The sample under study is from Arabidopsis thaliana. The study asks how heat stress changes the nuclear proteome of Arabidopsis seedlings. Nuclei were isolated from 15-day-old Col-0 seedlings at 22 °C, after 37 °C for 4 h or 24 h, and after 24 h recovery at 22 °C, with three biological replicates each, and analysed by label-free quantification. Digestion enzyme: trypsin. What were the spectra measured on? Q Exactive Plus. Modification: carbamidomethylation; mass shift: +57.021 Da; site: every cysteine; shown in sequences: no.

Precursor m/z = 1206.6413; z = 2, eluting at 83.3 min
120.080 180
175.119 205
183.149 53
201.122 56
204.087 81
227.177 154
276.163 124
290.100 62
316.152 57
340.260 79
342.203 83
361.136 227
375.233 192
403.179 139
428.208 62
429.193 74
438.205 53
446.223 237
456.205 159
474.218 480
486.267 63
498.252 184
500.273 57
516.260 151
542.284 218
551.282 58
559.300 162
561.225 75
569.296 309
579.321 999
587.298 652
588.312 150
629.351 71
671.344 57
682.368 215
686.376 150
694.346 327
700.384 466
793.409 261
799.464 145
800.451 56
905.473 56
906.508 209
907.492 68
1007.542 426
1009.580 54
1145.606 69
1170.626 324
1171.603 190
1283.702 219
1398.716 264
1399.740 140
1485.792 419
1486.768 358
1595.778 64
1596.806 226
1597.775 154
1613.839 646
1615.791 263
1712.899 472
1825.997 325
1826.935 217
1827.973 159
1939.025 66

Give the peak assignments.
* 175.119 = y1
* 276.163 = y2
* 375.233 = y3
* 579.321 = y5
* 694.346 = y6
* 793.409 = y7
* 906.508 = y8
* 1007.542 = y9
* 1170.626 = y10
* 1283.702 = y11
* 1398.716 = y12
* 1613.839 = y14
* 1712.899 = y15
* 1825.997 = y16
* 1939.025 = y17
* 361.136 = b4
* 474.218 = b5
* 587.298 = b6
* 700.384 = b7
* 799.464 = b8
* 1595.778 = y14-H2O
* 1596.806 = y14-NH3
* 456.205 = b5-H2O
* 569.296 = b6-H2O
* 682.368 = b7-H2O
* 446.223 = a5
* 201.122 = int(VT)
* 227.177 = int(LL)
* 290.100 = int(SSD)
* 316.152 = int(SDL)
* 340.260 = int(LLL)
* 342.203 = int(DLL)
* 403.179 = int(SSDL)
* 120.080 = immonium F

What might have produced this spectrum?
  ASSDLLLVQSDLYTLVDGFVTR [99%]

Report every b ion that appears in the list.
b4, b5, b6, b7 and b8.